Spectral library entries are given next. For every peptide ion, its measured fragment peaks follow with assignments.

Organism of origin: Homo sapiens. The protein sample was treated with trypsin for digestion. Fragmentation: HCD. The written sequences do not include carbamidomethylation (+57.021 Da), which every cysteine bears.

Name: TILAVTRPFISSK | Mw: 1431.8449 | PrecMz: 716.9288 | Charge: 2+
peak_mz|I(rel)|annotation
101.071|57|
110.071|73|
129.102|166|y1-H2O
130.086|116|y1-NH3
136.076|34|
142.123|24|
143.118|37|
144.065|47|
147.113|139|y1
157.134|24|
175.119|95|
181.097|24|
185.165|62|
187.144|1000|a2
189.087|143|
197.128|27|b2-H2O
199.071|86|
199.180|27|IL-CO internal
212.103|30|
213.087|31|
213.160|28|
215.139|488|b2
216.139|38|
217.082|149|
226.118|24|
227.175|36|IL internal
234.145|120|y2
245.095|107|
245.129|26|PF internal
275.125|38|
294.181|42|
314.099|50|
318.178|81|
321.177|96|y3
328.223|113|b3
332.109|73|
346.228|33|
358.179|90|
358.214|29|PFI internal
399.260|42|b4
407.266|26|
417.245|61|
429.125|45|
447.135|120|
471.264|101|
530.330|46|
570.330|37|
585.336|39|
593.293|48|
673.412|51|
678.384|71|y6
699.389|71|
823.504|113|
834.486|25|y7
887.505|88|
894.541|63|
935.532|115|y8
977.542|30|
999.598|29|b9
1034.598|108|y9
1084.685|66|
1090.620|31|
1105.637|226|y10
1218.721|190|y11
$$$$
Confidence: 90%
Other candidates: TLLAVTRPFISSK, 10%

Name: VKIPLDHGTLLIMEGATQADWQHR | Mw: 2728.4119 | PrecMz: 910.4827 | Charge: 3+
peak_mz|I(rel)|annotation
110.072|117|immonium H
126.516|39|
129.103|589|
129.109|37|
136.076|90|
143.118|55|
159.092|149|immonium W
175.120|262|y1
183.150|96|
185.093|74|
187.087|65|
197.129|134|
210.475|52|
228.172|388|b2
235.119|141|
242.113|94|
253.130|76|
258.124|77|
268.165|268|
270.182|491|
312.179|291|y2
323.245|120|b3-H2O
326.173|62|PLD internal
332.204|74|
341.255|251|b3
345.216|109|
434.990|111|
435.039|80|
440.239|233|y3
495.257|71|
496.992|152|
509.994|120|
626.318|1000|y4
651.409|124|
741.344|317|y5
797.392|121|
812.382|380|y6
847.470|306|
889.447|987|
940.440|158|y7
942.522|94|
960.553|235|
961.559|300|b9
1002.530|446|
1033.495|109|
1041.487|407|y8
1049.435|106|
1074.628|136|b10
1085.531|91|
1169.540|513|y10
1170.563|379|
1187.080|116|
1188.601|580|
1195.102|107|y21^2
1195.593|362|
1298.600|139|y11
1351.323|98|
1351.658|403|
1429.621|267|y12
1436.802|94|
$$$$
Confidence: 99%

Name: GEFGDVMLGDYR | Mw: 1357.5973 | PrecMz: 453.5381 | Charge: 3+
peak_mz|I(rel)|annotation
120.081|185|immonium F
124.039|29|
136.076|29|immonium Y
141.066|142|
159.076|192|a2
159.090|13|
171.112|11|LG internal
173.055|10|GD internal
175.119|50|y1
177.102|23|FG-CO internal
187.071|190|b2
187.107|27|
203.121|10|VM-CO internal
205.098|37|FG internal
217.137|32|ML-CO internal
231.115|24|VM internal
241.118|16|
245.132|19|ML internal
255.618|29|y4^2
272.124|54|GDV internal
286.139|46|LGD internal
312.160|102|y5^2
320.124|240|FGD internal
321.160|30|
334.139|28|b3
338.182|1000|y2
341.109|25|
358.139|19|
374.171|18|
377.679|20|y6^2
391.198|92|
403.163|26|GDVM internal
417.181|18|MLGD internal
419.193|45|FGDV internal
431.154|24|
442.172|26|
460.182|30|
470.165|21|
488.179|99|b5-H2O
493.204|19|y4-NH3
506.189|81|b5
510.230|896|y4
544.203|34|
550.233|34|
559.248|17|
560.235|28|
577.258|59|a6
587.244|77|b6-H2O
589.231|20|
591.225|18|
605.255|219|b6
619.216|25|
623.314|702|y5
637.231|17|
643.275|23|
660.298|10|
691.277|23|
708.299|35|a7
718.284|54|b7-H2O
736.297|140|b7
754.354|241|y6
853.422|43|y7
968.449|36|y8
1025.479|51|y9
$$$$
Confidence: 99%